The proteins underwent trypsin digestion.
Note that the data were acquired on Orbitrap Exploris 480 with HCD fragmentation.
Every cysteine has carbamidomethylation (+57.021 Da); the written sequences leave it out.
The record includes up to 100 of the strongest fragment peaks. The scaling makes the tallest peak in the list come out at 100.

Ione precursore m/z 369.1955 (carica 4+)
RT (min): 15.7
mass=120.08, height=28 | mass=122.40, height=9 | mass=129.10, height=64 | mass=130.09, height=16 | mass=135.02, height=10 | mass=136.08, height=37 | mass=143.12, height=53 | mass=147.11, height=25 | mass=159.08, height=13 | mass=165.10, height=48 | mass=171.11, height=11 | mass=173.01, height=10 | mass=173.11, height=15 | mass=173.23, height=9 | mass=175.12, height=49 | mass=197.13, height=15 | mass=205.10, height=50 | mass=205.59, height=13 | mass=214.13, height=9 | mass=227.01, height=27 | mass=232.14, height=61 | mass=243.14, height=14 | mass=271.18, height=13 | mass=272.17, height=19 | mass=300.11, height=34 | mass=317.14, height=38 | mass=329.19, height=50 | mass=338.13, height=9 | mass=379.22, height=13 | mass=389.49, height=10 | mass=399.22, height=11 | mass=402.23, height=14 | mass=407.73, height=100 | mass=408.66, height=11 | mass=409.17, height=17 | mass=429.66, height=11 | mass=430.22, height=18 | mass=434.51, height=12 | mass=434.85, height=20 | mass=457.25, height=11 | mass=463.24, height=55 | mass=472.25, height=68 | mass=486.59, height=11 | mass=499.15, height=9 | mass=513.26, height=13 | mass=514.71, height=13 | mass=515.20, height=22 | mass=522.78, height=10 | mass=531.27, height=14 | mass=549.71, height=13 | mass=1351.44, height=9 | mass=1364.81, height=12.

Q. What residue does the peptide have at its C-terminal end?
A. Arginine [R].

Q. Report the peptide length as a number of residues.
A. It has 12 residues.

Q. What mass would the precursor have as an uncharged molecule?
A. 1472.753 Da, obtained as 4 × (m/z − 1.00728).

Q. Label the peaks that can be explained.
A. 175.12 = y1, 272.17 = y2, 271.18 = y4^2, 379.22 = y6^2, 407.73 = y7^2, 472.25 = y8^2, 522.78 = y9^2, 317.14 = b2, 159.08 = b2^2, 430.22 = b3, 531.27 = b4, 399.22 = y7-17^2, 463.24 = y8-18^2, 300.11 = b2-17, 513.26 = b4-18, 402.23 = a3

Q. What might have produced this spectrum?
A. CRLTEGSERLPR
Confidence in the match: 99%

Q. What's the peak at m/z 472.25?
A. What appears at m/z 472.25 is y8^2, namely the last 8 residues (EGSERLPR), charge 2+.

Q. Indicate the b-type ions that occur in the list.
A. b2, b3 and b4.